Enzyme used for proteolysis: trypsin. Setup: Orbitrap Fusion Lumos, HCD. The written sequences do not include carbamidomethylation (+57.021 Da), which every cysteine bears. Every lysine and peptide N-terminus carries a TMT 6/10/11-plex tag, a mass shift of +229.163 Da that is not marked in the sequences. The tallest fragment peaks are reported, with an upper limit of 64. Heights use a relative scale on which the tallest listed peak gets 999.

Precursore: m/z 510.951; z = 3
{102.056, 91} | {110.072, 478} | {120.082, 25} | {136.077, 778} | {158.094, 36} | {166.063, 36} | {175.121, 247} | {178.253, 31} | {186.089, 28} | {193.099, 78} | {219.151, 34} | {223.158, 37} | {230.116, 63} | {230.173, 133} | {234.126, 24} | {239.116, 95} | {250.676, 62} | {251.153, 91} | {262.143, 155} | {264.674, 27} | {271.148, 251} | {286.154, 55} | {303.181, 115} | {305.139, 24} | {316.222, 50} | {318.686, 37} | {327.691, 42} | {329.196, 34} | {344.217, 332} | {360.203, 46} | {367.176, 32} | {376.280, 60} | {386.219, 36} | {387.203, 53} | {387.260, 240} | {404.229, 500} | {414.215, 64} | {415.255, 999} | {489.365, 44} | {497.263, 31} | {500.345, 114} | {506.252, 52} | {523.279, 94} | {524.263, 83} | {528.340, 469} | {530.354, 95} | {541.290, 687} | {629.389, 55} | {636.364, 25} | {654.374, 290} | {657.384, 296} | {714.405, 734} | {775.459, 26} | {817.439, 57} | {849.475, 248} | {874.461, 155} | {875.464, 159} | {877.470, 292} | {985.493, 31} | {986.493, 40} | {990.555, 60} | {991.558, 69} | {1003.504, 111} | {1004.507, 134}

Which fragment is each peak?
175.121: y1+
303.181: y2+
404.229: y3+
541.290: y4+
271.148: y4++
654.374: y5+
327.691: y5++
817.439: y6+
874.461: y7+
1003.504: y8+
344.217: b1+
415.255: b2+
528.340: b3+
657.384: b4+
714.405: b5+
877.470: b6+
990.555: b7+
158.094: y1-NH3+
286.154: y2-NH3+
386.219: y3-H2O+
387.203: y3-NH3+
523.279: y4-H2O+
524.263: y4-NH3+
262.143: y4-H2O++
636.364: y5-H2O+
318.686: y5-H2O++
985.493: y8-H2O+
316.222: a1+
387.260: a2+
500.345: a3+
629.389: a4+
849.475: a6+
223.158: int. LH-CO
230.116: int. TQ
239.116: int. HT
251.153: int. LH
367.176: int. HTQ
414.215: int. YLH
102.056: Imm-E
110.072: Imm-H
136.077: Imm-Y
230.173: tag ion
875.464: y7+ iso1
991.558: b7+ iso1
1004.507: y8+ iso1

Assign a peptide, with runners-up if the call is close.
NAIEGYLHTQR
Conf.: 0.99

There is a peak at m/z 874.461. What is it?
The m/z 874.461 peak is y7+, meaning the last 7 residues (GYLHTQR), charge 1+.